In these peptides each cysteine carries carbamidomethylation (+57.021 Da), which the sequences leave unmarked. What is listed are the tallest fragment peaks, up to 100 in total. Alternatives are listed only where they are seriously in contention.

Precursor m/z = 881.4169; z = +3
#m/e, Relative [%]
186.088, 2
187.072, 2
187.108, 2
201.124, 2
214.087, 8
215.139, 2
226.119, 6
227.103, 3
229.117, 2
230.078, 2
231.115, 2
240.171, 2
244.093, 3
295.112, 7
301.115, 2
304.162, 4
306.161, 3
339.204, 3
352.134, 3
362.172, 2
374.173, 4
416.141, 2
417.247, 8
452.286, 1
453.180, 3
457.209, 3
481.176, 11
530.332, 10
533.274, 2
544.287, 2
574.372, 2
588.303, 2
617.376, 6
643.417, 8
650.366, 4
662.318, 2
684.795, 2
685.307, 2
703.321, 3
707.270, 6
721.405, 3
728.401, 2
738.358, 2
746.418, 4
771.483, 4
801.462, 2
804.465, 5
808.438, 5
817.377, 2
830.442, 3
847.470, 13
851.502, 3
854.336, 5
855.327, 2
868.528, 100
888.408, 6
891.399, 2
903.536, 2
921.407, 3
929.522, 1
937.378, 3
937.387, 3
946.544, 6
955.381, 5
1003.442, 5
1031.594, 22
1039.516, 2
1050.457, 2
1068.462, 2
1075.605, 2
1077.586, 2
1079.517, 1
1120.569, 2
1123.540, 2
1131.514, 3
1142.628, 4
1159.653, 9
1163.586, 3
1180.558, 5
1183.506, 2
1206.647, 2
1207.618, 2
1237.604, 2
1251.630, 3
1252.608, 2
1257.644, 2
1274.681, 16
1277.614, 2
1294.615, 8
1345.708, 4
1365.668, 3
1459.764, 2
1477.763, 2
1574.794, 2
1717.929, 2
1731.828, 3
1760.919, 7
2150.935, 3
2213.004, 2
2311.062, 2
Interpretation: FM(ox)GEPEFTIDNADQYPQILLER
Match confidence: 0.99
Molecular formula: C118H176N28O39S; Calculated monoisotopic mass: 2641.2370 Da; Explained intensity: 61%; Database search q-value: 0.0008; Source protein: Glycine--tRNA ligase beta subunit (glyS, A0AB37VI91); Location: 191-212; Organism: Enterobacter cloacae; Measured neutral mass: 2641.229 Da; Order not shown by the fragments: F1-M2, P5-E6, E21-R22
Peaks accounted for: 304.162 -> y2, 417.247 -> y3, 530.332 -> y4, 643.417 -> y5, 771.483 -> y6, 868.528 -> y7, 1031.594 -> y8, 1159.653 -> y9, 1274.681 -> y10, 1345.708 -> y11, 1459.764 -> y12, 1574.794 -> y13, 295.112 -> b2, 352.134 -> b3, 481.176 -> b4, 707.270 -> b6, 854.336 -> b7, 955.381 -> b8, 1068.462 -> b9, 1183.506 -> b10, 851.502 -> y7-NH3, 1142.628 -> y9-NH3, 1257.644 -> y10-NH3, 231.115 -> b2-CH4SO, 937.378 -> b8-H2O, 1050.457 -> b9-H2O, 453.180 -> a4, 186.088 -> int(NA), 187.072 -> int(GE), 201.124 -> int(ID-CO), 215.139 -> int(TI), 226.119 -> int(PQ), 227.103 -> int(EP), 229.117 -> int(ID), 230.078 -> int(DN), 244.093 -> int(DQ), 301.115 -> int(DNA), 339.204 -> int(PQI), 374.173 -> int(PEF), 416.141 -> int(DNAD), 452.286 -> int(PQIL), 588.303 -> int(PEFTI)

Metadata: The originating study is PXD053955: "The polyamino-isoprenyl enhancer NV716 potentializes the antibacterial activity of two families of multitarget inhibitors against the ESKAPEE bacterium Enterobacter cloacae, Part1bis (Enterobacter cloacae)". Species of origin: Enterobacter cloacae. The sample: strain: ATCC 23355; material: cell lysate; extract: streptavidin enrichment of click-labelled proteins. Digestion was done with trypsin. Acquisition was done on Q Exactive Plus. These are deconvoluted peaks, so an ion of higher charge, the precursor included, can appear at its 1+ m/z.